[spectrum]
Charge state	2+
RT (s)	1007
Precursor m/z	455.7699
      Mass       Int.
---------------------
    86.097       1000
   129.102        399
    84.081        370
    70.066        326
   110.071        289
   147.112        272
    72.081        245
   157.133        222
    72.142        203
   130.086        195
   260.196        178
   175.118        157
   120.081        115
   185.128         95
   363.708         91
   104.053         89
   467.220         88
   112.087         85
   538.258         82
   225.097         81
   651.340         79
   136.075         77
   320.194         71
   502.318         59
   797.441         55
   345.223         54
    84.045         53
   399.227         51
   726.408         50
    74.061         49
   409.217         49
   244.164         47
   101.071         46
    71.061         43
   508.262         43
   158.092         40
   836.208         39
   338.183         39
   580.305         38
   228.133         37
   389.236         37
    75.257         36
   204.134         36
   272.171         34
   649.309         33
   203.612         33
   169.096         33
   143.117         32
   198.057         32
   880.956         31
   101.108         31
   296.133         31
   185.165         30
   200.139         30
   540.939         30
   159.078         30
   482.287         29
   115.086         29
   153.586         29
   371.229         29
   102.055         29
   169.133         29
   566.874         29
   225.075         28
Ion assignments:
- 147.112: y1+ +K
- 260.196: y2+ +I
- 389.236: y3+ +E
- 502.318: y4+ +I
- 320.194: y5++ +H
- 726.408: y6+ +S
- 363.708: y6++
- 797.441: y7+ +A
- 399.227: y7++
- 185.128: b2+ +LA
- 409.217: b4+ +SH
- 651.340: b6+ +IE
- 129.102: y1-H2O+
- 130.086: y1-NH3+
- 371.229: y3-H2O+
- 157.133: a2+
- 244.164: a3+
- 225.097: internal SH
- 296.133: internal ASH
- 338.183: internal SHI
- 467.220: internal SHIE
- 84.045: Imm-E-H2O
- 84.081: Imm-K-NH3
- 86.097: Imm-L/I
- 101.108: Imm-K
- 102.055: Imm-E
- 110.071: Imm-H
Putative IDs:
- LASHIEIK (prob. 99%)
Modified residues: none
Theoretical neutral mass: 909.5284 Da
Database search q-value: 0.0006
From protein: Putative Oxidoreductase, GFO/IDH/MOCA family (NITMOv2_2240, A0A0K2GCG9)
Position in protein: 155-162
Species: Nitrospira moscoviensis
Precursor neutral mass: 909.525 Da
Order not shown by the fragments: none

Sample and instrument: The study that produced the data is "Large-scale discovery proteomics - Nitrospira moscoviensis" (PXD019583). The analysed material came from Nitrospira moscoviensis. Sample conditions: run type: fraction series; strain: M-1; genome: NZ_CP011801.1; material: cells; medium: NOB mineral salts medium with nitrite; setting: membrane bioreactor, steady state; extract: soluble protein fraction, high pH reversed-phase fractionated; fraction: high pH fraction 3. For digestion, trypsin was used. Analysis was carried out on Q Exactive.